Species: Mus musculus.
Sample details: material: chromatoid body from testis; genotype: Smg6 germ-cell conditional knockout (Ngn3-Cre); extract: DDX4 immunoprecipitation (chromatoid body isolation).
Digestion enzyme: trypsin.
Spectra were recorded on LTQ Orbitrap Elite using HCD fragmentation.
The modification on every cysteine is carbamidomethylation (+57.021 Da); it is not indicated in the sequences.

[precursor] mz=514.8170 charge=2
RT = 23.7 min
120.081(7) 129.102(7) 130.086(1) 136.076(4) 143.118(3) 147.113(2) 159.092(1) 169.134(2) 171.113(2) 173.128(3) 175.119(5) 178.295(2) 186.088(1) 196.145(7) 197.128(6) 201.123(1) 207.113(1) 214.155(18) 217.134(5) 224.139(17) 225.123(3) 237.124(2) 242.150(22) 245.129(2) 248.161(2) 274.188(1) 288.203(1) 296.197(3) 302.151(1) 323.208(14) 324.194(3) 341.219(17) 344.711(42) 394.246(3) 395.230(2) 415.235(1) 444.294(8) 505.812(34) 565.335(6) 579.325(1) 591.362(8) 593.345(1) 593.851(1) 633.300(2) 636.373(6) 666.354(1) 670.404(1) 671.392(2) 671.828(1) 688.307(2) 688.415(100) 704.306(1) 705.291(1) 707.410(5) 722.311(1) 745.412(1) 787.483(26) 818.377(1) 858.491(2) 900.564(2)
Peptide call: QLVPFGLVR 99%
Modifications: none; Molecular formula: C49H81N13O11; Calculated monoisotopic mass: 1027.6179 Da; Error: +1.6 ppm; Explained intensity: 82%; From protein: NADPH:adrenodoxin oxidoreductase, mitochondrial (Fdxr, Q61578); Precursor neutral mass: 1027.619 Da; Order taken from the database: G6-L7
Fragment matches: y1 at 175.119, y2 at 274.188, y4 at 444.294, y5 at 591.362, y6 at 688.415, y6 2+ at 344.711, y7 at 787.483, y7 2+ at 394.246, y8 at 900.564, b2 at 242.150, b3 at 341.219, y6-NH3 at 671.392, b2-H2O at 224.139, b2-NH3 at 225.123, b3-H2O at 323.208, b3-NH3 at 324.194, a2 at 214.155, parent-H2O 2+ at 505.812, GL-CO internal at 143.118, VP-CO internal at 169.134, GL internal at 171.113, VP internal at 197.128, PF-CO internal at 217.134, PF internal at 245.129, PFG internal at 302.151, PFGL internal at 415.235, imm. F at 120.081